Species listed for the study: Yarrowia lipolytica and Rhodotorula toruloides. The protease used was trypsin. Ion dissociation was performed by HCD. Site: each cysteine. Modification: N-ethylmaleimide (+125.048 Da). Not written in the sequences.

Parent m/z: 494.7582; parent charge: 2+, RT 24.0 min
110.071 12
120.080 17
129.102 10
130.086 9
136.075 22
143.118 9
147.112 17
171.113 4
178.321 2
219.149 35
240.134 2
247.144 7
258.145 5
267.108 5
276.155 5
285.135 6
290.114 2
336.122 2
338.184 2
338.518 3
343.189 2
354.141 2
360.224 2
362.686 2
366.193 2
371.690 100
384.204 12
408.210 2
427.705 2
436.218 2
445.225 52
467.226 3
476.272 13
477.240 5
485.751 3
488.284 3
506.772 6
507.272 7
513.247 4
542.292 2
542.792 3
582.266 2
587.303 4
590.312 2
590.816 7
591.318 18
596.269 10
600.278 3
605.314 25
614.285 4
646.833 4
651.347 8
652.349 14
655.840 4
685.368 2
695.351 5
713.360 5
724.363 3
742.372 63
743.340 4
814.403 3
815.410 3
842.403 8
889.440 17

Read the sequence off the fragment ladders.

With m/z 494.7582 and charge 2+, the precursor has a neutral mass of 987.502 Da.

y ladder, starting at 19.018 for water plus a proton, read from the C-terminus:
y1 147.112: +128.094 = K
y2 276.155: +129.043 = E
y4 476.272: +200.117 = maybe L/I + S, or T + V; order not shown
y5 605.314: +129.042 = E
y6 742.372: +137.058 = H
y7 889.440: +147.068 = F
Remainder from the last y ion to MH+: 99.07 = V

Here is the b series, read from the N-terminus and starting from a proton (1.007):
b2 247.144: +246.137 = maybe F + V; order not shown
b3 384.204: +137.060 = H
b4 513.247: +129.043 = E
b5 600.278: +87.031 = S
b6 713.360: +113.082 = L/I
b7 842.403: +129.043 = E
Beyond the last b ion, up to the whole peptide (MH+, less water): 128.10 = K

Matched to VFHESLEK, 987.503 Da calc. Note that the steps do not separate L from I.

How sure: 99%
Peak labels:
mz,ion
110.071,imm(H)
120.080,imm(F)
129.102,y1-H2O
130.086,y1-NH3
147.112,y1
219.149,a2
247.144,b2
258.145,y2-H2O
267.108,internal-HE
276.155,y2
285.135,internal-FH
354.141,internal-HES
362.686,y6-H2O++
366.193,b3-H2O
371.690,y6++
384.204,b3
436.218,y7-H2O++
445.225,y7++
467.226,internal-HESL
476.272,y4
485.751,p-H2O++
513.247,b4
582.266,b5-H2O
587.303,y5-H2O
600.278,b5
605.314,y5
685.368,a6
695.351,b6-H2O
713.360,b6
724.363,y6-H2O
742.372,y6
842.403,b7
889.440,y7